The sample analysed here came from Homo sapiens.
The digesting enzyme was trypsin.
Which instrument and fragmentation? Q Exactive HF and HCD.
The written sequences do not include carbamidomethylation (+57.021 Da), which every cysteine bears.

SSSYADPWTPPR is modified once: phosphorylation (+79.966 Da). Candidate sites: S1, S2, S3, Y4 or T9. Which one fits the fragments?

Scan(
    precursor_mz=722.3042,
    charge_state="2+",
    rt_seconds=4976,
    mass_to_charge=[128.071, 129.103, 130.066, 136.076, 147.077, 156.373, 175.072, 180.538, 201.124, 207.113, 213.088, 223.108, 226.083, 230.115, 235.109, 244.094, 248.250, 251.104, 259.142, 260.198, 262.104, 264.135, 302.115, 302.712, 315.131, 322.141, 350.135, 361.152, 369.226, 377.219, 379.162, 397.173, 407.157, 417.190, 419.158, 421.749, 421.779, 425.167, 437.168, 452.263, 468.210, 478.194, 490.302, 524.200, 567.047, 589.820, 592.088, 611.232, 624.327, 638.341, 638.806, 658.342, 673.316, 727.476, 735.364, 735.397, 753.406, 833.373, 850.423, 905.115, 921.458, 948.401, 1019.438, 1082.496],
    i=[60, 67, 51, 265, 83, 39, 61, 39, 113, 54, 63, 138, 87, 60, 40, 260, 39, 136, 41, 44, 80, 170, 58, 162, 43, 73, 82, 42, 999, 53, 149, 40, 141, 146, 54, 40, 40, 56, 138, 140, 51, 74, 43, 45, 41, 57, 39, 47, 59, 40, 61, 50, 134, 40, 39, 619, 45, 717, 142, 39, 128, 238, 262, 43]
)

A modification at T9 accounts for y6 at 833.373, y7 at 948.401 and y8 at 1019.438, whereas one at Y4 does not. Supporting ion data: y6 at 833.373, y7 at 948.401 and y8 at 1019.438. Fit: T9, not S3. Ion evidence (y6 at 833.373, y7 at 948.401 and y8 at 1019.438) fits T9, not S2. The site of modification is T9; the peptide is SSSYADPWT[+79.9663]PPR.

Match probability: 0.99
Assignments:
imm(Y)	136.08
a2	147.08
b2	175.07
YA-CO internal	207.11
DP internal	213.09
SY-CO internal	223.11
YA internal	235.11
b3-H2O	244.09
SY internal	251.10
b3	262.10
SYA internal	322.14
YAD internal	350.14
y3	369.23
a4	397.17
b4-H2O	407.16
y6++	417.19
b4	425.17
SYAD internal	437.17
y4-H3PO4	452.26
b5-H2O	478.19
b6	611.23
y5-H3PO4	638.34
parent-H3PO4++	673.32
y6-H3PO4	735.40
y6	833.37
y7-H3PO4	850.42
y8-H3PO4	921.46
y7	948.40
y8	1019.44